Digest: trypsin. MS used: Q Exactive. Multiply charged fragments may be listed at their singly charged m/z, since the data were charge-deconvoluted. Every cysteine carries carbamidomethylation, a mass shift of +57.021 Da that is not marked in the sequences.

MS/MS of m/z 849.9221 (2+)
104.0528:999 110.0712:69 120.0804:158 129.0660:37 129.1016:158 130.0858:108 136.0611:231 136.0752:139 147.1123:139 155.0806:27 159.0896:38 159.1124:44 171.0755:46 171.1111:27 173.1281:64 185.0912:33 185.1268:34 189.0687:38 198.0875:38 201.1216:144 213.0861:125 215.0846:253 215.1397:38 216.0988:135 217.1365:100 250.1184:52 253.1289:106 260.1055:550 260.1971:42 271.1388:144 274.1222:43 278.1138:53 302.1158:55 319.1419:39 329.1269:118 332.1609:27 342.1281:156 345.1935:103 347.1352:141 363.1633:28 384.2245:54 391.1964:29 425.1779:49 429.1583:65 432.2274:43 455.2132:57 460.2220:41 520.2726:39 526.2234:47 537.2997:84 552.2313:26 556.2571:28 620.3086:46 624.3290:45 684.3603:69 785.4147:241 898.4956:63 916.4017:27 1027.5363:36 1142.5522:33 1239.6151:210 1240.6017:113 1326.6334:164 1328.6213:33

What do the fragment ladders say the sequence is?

Neutral precursor mass: 1697.830 Da, from m/z 849.9221 at charge 2+.

Series: y; read from: C-terminus; start: water plus a proton (19.018):
y1 147.1123: +128.0945 = K
y2 260.1971: +113.0848 = L/I
y4 537.2997: +277.1026 = a gap (could be N + Y, in either order)
y5 684.3603: +147.0606 = F
y6 785.4147: +101.0544 = T
y7 898.4956: +113.0809 = L/I
y8 1027.5363: +129.0407 = E
y9 1142.5522: +115.0159 = D
y10 1239.6151: +97.0629 = P
y11 1326.6334: +87.0183 = S
End of the y ladder to MH+: 372.20 = residues left unassigned

Here is the b series, read from the N-terminus and starting from a proton (1.007):
b ion 129.0660: +128.0587 = a gap (could be Q, or A + G, in either order)
b ion 260.1055: +131.0395 = M
b ion 460.2220: +200.1165 = a gap (could be L/I + S, or T + V, in either order)

Joining the ladders at b 260.1055 and y 1326.6334: 113.11 = L/I

The steps fix [128.0587]MLSPDELTF[277.1026]LK, where a mass stands for residues that they leave open. I and L are not distinguished.

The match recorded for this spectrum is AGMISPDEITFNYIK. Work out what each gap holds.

AG weighs 128.059, for the gap of 128.0587.
NY weighs 277.106, for the gap of 277.1026.
Its calculated mass is 1697.833 Da, and the precursor gives 1697.830.

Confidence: confident
Peak annotations: 147.1123 -> y(1), 260.1971 -> y(2), 537.2997 -> y(4), 684.3603 -> y(5), 785.4147 -> y(6), 898.4956 -> y(7), 1027.5363 -> y(8), 1142.5522 -> y(9), 1239.6151 -> y(10), 620.3086 -> y(10)²⁺, 1326.6334 -> y(11), 129.0660 -> b(2), 260.1055 -> b(3), 460.2220 -> b(5), 129.1016 -> y(1)-H2O, 130.0858 -> y(1)-NH3, 520.2726 -> y(4)-NH3, 432.2274 -> a(5), 173.1281 -> int. IS-CO, 185.0912 -> int. SP, 189.0687 -> int. GM, 201.1216 -> int. IS, 213.0861 -> int. PD, 250.1184 -> int. NY-CO, 278.1138 -> int. NY, 332.1609 -> int. MIS, 342.1281 -> int. PDE, 363.1633 -> int. TFN, 391.1964 -> int. NYI, 425.1779 -> int. FNY, 429.1583 -> int. SPDE, 455.2132 -> int. PDEI, 526.2234 -> int. TFNY, 556.2571 -> int. PDEIT, 104.0528 -> Imm-M, 120.0804 -> Imm-F, 136.0752 -> Imm-Y